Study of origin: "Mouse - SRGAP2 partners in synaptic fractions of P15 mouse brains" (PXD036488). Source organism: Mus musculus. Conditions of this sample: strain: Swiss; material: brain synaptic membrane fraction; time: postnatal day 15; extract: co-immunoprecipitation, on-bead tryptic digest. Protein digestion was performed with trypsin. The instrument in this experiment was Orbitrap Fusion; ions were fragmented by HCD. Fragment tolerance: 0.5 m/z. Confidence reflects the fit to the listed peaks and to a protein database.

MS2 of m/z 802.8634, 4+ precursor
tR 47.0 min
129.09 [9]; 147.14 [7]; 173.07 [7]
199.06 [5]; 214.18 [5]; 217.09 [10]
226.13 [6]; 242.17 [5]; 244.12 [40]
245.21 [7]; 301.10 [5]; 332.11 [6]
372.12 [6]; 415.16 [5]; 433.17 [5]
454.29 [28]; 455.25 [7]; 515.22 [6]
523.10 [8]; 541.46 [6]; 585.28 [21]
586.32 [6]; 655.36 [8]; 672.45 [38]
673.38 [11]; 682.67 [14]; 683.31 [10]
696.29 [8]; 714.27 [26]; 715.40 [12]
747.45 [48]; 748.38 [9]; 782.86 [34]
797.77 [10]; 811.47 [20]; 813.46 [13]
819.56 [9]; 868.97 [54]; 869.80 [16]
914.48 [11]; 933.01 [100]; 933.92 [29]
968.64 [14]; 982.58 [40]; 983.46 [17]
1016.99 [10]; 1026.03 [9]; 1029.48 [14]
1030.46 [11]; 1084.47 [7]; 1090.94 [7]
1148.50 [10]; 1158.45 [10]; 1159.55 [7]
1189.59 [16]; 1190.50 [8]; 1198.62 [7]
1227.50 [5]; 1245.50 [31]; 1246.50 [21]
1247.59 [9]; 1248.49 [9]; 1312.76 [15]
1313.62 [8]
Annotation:
  147.14 y1 +K
  244.12 y2 +P
  454.29 y4 +PL
  585.28 y5 +M
  714.27 y6 +E
  813.46 y7 +V
  914.48 y8 +T
  1029.48 y9 +D
  1158.45 y10 +E
  1245.50 y11 +S
  672.45 b5
  523.10 b8^2 +EED
  682.67 b11^2 +STM
  747.45 b12^2 +E
  782.86 b13^2 +A
  811.47 b14^2 +G
  868.97 b15^2 +D
  933.01 b16^2 +Q
  982.58 b17^2 +V
  1026.03 b18^2 +S
  1090.94 b19^2 +E
  1198.62 b21^2 +DT
  1248.49 b22^2 +V
  1312.76 b23^2 +E
  226.13 y2-H2O
  696.29 y6-H2O
  1227.50 y11-H2O
  1016.99 b18-H2O^2
  1189.59 b21-H2O^2
  129.09 a1 or y1-H2O
  655.36 b5-NH3 or b17^3
  455.25 y4 iso1
  586.32 y5 iso1
  673.38 b5 iso1
  715.40 y6 iso1
  1030.46 y9 iso1
  1159.55 y10 iso1
  1246.50 y11 iso1
Candidate: RTREEEEDSTMEAGDQVSEDTVEMPLPK [secure]
Modifications: none
Molecular formula: C129H210N36O55S2
Calculated mass: 3207.4184 Da
Mass error: +1.9 ppm
Intensity explained: 76%
Bonds covered: 18 of 27
From protein: Nucleoprotein TPR (Tpr, F6ZDS4)
Organism: Mus musculus
Precursor neutral mass: 3207.424 Da
Residues whose order the peaks leave open: R1-E5, E6-D8, S9-M11, P25-L26